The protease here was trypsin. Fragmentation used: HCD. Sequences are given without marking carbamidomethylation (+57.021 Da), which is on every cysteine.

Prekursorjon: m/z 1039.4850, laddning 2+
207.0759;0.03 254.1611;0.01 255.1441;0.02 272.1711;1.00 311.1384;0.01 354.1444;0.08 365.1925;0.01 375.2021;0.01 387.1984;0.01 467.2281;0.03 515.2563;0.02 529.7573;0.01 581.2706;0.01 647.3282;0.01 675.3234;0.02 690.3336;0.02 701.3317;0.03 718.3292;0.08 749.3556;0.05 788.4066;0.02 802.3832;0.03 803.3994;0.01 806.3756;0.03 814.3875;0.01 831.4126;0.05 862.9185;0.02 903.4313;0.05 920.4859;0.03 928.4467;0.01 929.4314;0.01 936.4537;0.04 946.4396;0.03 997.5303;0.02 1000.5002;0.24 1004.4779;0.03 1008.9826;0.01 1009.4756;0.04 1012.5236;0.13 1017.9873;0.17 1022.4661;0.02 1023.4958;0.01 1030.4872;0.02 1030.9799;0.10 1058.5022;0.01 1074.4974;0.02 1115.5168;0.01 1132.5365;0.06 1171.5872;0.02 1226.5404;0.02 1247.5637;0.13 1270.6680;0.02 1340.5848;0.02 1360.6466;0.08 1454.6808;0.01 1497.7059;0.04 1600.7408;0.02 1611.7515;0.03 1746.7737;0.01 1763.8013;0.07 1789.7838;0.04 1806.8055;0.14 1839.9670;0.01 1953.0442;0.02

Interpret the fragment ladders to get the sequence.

The 2+ precursor at m/z 1039.4850 corresponds to a neutral mass of 2076.955 Da.

We read the y series from the C-terminus, starting from water plus a proton (19.018):
y2 272.1711: +253.1533 = a gap, perhaps P + R
y3 387.1984: +115.0273 = D
y4 515.2563: +128.0579 = Q
y5 701.3317: +186.0754 = W
y6 802.3832: +101.0515 = T
y7 903.4313: +101.0481 = T
y8 1004.4779: +101.0466 = T
y9 1132.5365: +128.0586 = Q
y10 1247.5637: +115.0272 = D
y11 1360.6466: +113.0829 = L/I
y12 1497.7059: +137.0593 = H
y13 1611.7515: +114.0456 = N
Between the last y ion and the whole peptide (MH+): 466.21 = a stretch of undetermined residues

Beginning at a proton (1.007), read the b ions from the N-terminus:
b1 207.0759: +206.0686 = Y with the terminal +43.01
b2 354.1444: +147.0685 = F
b3 467.2281: +113.0837 = L/I
b4 581.2706: +114.0425 = N
b5 718.3292: +137.0586 = H
b6 831.4126: +113.0834 = L/I
b7 946.4396: +115.0270 = D
b8 1074.4974: +128.0578 = Q
b? 1806.8055: +732.3081 = a stretch of undetermined residues
Difference between MH+ less water and the last b ion: 253.15 = a gap, perhaps P + R

Sequence with mass gaps: [+43.0058]-YFLNHLDQTTTWQD[gap 253.1533]. L = Leu or Ile.

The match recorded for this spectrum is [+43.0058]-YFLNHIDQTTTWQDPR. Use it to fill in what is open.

PR accounts for the 253.1533 gap (calc. 253.154).
The whole peptide comes to 2076.965 Da, against 2076.955 measured.

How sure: 99%
Ion assignments: y2 +PR at 272.17; y3 +D at 387.20; y4 +Q at 515.26; y5 +W at 701.33; y6 +T at 802.38; y7 +T at 903.43; y8 +T at 1004.48; y9 +Q at 1132.54; y10 +D at 1247.56; y11 +I at 1360.65; y12 +H at 1497.71; y12++ at 749.36; y13 +N at 1611.75; y13++ at 806.38; y14++ +L at 862.92; y15++ +F at 936.45; b1 +[+43.0058]-Y at 207.08; b2 +F at 354.14; b3 +L at 467.23; b4 +N at 581.27; b5 +H at 718.33; b6 +I at 831.41; b7 +D at 946.44; b8 +Q at 1074.50; b14 at 1806.81; y2-H2O at 254.16; y2-NH3 at 255.14; y9-NH3 at 1115.52; b6-NH3 at 814.39; b14-NH3 at 1789.78; a5 at 690.33; p-H2O++ at 1030.49; p-NH3++ at 1030.98; internal LNH at 365.19; internal FLN at 375.20